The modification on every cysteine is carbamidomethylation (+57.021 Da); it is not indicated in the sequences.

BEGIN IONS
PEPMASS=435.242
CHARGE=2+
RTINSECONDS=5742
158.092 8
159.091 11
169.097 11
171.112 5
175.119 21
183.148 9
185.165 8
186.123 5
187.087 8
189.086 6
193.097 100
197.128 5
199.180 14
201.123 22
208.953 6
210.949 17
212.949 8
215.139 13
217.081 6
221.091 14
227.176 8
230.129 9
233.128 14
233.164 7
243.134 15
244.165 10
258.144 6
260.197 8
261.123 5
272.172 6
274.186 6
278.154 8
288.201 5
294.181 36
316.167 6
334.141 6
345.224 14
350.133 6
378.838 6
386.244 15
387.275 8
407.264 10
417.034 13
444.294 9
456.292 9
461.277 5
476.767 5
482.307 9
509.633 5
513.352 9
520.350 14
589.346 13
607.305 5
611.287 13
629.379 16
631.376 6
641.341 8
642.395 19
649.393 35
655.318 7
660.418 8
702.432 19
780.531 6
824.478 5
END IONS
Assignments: y(2) +FK at 294.181; y(3) +I at 407.264; y(4) +I at 520.350; y(5) +E at 649.393; b(2) +GY at 221.091; b(3) +E at 350.133; y(5)-H2O at 631.376; a(2) at 193.097
Best hit: GYEIIFK
Reliability: probable
Next best: none
Molecular formula: C43H64N8O11
Explained intensity: 29%
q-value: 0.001
Organism: Aquifex aeolicus
Neutral mass: 868.469 Da

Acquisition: The origin of the sample is Aquifex aeolicus. Conditions of this sample: strain: VF5; material: cells; medium: SME mineral medium with thiosulfate under H2/CO2; time: late exponential phase; extract: total protein extract (5% SDS), S-Trap digestion. The protein sample was treated with trypsin for digestion. Fragmentation was carried out by HCD, with Q Exactive as the instrument.